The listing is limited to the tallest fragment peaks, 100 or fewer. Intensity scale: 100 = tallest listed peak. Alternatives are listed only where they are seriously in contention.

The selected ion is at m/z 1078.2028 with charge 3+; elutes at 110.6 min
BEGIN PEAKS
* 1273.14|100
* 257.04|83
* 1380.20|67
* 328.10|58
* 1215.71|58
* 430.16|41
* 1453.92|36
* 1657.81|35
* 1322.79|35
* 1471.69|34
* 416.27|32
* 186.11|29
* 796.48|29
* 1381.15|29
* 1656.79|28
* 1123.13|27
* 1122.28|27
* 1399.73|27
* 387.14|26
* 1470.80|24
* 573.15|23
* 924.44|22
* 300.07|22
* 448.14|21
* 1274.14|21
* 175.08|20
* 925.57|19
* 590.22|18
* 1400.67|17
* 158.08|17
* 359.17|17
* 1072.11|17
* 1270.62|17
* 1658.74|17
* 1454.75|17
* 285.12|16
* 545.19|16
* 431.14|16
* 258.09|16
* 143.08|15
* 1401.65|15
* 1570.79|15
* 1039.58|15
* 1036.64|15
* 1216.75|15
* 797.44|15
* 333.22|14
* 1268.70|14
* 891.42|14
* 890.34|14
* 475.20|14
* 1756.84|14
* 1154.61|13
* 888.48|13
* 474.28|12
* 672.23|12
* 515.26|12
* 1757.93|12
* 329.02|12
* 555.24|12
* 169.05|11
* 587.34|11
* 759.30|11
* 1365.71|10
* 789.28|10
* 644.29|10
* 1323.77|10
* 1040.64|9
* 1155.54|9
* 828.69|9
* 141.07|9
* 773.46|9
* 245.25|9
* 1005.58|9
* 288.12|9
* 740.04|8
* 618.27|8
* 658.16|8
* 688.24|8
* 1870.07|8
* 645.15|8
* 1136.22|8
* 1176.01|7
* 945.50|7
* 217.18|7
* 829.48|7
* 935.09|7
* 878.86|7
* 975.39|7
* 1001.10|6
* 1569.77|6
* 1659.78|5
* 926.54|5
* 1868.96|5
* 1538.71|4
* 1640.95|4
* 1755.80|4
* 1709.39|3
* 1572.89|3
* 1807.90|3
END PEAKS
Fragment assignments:
175.08	y1
416.27	y3
515.26	y4
796.48	y7
924.44	y8
1039.58	y9
1154.61	y10
1268.70	y11
1399.73	y12
1470.80	y13
1569.77	y14
1656.79	y15
1755.80	y16
878.86	y16 2+
1868.96	y17
935.09	y17 2+
1122.28	y21 2+
1273.14	y24 2+
143.08	b2
257.04	b3
328.10	b4
475.20	b5
590.22	b6
789.28	b16 2+
158.08	y1-NH3
285.12	y2-H2O
573.15	b6-NH3
672.23	b7-NH3
300.07	a4
797.44	y7 13C
1040.64	y9 13C
1155.54	y10 13C
1400.67	y12 13C
1657.81	y15 13C
Best match: AANAFDVDGETAAMLVSVAMNDDQPIAVLKR
Confidence: very strong, 99%
Precursor error: -1.2 ppm; Intensity explained: 44%; Observed mass: 3231.587 Da; Residues the ladder does not order: D8-E10, T11-M14, P25-A27, L29-K30

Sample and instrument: The protease used was trypsin. These are HCD spectra acquired on Orbitrap Fusion. MS2 resolution: low (0.5 m/z tolerance).